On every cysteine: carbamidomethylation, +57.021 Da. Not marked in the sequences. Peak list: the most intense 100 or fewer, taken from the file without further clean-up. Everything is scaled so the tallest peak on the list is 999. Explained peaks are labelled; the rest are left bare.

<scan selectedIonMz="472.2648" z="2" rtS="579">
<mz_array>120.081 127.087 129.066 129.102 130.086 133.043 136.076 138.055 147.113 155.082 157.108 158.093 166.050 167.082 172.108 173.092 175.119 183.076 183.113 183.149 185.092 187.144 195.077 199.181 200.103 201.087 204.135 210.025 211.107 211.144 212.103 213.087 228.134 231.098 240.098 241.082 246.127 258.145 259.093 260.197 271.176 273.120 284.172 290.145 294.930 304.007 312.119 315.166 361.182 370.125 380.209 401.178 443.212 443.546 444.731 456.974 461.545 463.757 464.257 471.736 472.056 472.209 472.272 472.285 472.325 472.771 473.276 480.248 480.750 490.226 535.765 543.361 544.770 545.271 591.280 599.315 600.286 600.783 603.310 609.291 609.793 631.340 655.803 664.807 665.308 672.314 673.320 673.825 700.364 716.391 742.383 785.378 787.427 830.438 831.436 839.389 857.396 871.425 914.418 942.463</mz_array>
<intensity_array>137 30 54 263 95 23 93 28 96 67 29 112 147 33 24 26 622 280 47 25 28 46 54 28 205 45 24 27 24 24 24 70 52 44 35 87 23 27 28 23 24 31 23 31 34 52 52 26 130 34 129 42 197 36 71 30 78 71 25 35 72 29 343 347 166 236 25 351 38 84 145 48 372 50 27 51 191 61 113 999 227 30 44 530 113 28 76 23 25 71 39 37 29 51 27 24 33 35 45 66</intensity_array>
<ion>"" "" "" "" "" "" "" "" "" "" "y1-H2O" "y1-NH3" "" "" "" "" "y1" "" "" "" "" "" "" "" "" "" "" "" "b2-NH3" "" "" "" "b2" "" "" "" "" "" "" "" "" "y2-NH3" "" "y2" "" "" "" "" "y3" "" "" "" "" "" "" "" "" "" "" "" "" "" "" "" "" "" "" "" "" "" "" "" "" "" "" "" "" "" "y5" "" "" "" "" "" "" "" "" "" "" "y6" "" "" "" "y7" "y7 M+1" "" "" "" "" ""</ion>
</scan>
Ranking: {"LNLEIADR": 0.98}
Mods: none
Chemical formula: C40H70N12O14
Error: +1.7 ppm
Intensity explained: 13%
Bond coverage: 6 of 7
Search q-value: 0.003
Taxon: Homo sapiens
Precursor neutral mass: 942.515 Da
Termini: one end was not made by the enzyme

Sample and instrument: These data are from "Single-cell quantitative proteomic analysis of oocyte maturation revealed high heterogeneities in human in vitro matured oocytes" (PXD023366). The sample originates from Homo sapiens. Experimental condition: material: oocyte (single cell); time: germinal vesicle stage; treatment: none (immature). The peptides come from proteins digested with trypsin. The measurements used Q Exactive HF as the mass spectrometer and HCD for fragmentation.